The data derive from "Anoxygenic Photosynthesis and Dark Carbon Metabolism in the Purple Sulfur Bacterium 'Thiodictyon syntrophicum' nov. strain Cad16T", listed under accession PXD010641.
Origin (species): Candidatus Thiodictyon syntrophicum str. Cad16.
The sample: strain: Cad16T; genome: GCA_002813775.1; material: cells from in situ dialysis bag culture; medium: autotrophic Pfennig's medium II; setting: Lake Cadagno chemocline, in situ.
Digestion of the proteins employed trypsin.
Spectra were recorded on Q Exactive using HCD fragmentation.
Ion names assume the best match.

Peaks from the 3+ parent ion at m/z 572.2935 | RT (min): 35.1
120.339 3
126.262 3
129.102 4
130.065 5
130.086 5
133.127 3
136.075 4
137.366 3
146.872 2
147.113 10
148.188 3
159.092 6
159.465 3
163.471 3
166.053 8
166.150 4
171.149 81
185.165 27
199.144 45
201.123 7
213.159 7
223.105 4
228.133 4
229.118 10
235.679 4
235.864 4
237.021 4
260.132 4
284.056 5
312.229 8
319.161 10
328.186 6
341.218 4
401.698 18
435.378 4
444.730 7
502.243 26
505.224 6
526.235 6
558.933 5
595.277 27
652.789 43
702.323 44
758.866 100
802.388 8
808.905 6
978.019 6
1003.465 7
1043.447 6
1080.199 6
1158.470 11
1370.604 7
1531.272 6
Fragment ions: 147.113 = y1, 319.161 = y3, 505.224 = y5, 444.730 = y8++, 502.243 = y9++, 595.277 = y11++, 652.789 = y12++, 702.323 = y13++, 758.866 = y14++, 199.144 = b2, 312.229 = b3, 129.102 = y1-H2O, 130.086 = y1-NH3, 171.149 = a2, 185.165 = int VL-CO, 213.159 = int VL, 228.133 = int VQ, 328.186 = int LVD
Candidate: VVLVDADDRVQGEGDK
Confidence: 99%
Monoisotopic mass: 1713.8533 Da
Error: +3.1 ppm
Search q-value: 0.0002
Taxon: Candidatus Thiodictyon
Measured neutral mass: 1713.859 Da